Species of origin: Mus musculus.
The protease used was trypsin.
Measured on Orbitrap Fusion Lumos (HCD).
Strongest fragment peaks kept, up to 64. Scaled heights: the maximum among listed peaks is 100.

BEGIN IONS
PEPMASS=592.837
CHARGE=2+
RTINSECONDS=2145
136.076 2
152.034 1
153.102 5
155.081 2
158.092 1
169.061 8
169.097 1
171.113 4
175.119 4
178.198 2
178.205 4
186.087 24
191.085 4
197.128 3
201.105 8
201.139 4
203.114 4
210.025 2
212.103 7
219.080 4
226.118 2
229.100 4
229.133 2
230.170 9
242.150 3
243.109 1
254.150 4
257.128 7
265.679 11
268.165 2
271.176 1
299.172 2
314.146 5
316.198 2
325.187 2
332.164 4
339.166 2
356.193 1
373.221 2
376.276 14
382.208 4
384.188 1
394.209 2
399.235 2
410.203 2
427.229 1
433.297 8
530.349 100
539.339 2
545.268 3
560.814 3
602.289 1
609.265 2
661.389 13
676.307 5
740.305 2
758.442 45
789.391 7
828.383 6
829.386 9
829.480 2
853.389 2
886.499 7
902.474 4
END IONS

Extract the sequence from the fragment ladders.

Given a precursor m/z of 592.837 and a charge of 2+, the neutral mass equals 1183.659 Da.

The y ladder begins at 19.018 (water plus a proton) and is read from the C-terminus:
y1 376.276: +357.258 = K(+229.16)
y2 433.297: +57.021 = G
y3 530.349: +97.052 = P
y4 661.389: +131.040 = M
y5 758.442: +97.053 = P
y6 829.480: +71.038 = A
y7 886.499: +57.019 = G
From the last y ion up to MH+: 298.17 = an open gap

b series, read from the N-terminus, starting from a proton (1.007):
b2 186.087: +185.080 = a gap that could be A + N, or G + Q
b3 299.172: +113.085 = L/I
b4 356.193: +57.021 = G
b5 427.229: +71.036 = A

These singly charged ions give only part of the sequence: [185.080 Da]LGAPMPGK(+229.16). I and L are not distinguished.

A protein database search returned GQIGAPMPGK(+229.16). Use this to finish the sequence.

185.080 Da is GQ, whose residues add up to 185.080.
Total: 1183.659 Da calculated, 1183.659 Da from the precursor.

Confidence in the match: confident
What each peak is:
ion	m/z
PG internal	155.081
a2	158.092
b2-17	169.061
AP internal	169.097
IG internal	171.113
b2	186.087
PM-28 internal	201.105
GAP internal	226.118
PM internal	229.100
tag ion	230.170
QI internal	242.150
a3	271.176
b3	299.172
b4-17	339.166
b4	356.193
y1	376.276
a5	399.235
b5-17	410.203
b5	427.229
y2	433.297
y3	530.349
y4	661.389
y5	758.442
y6	829.480
y7	886.499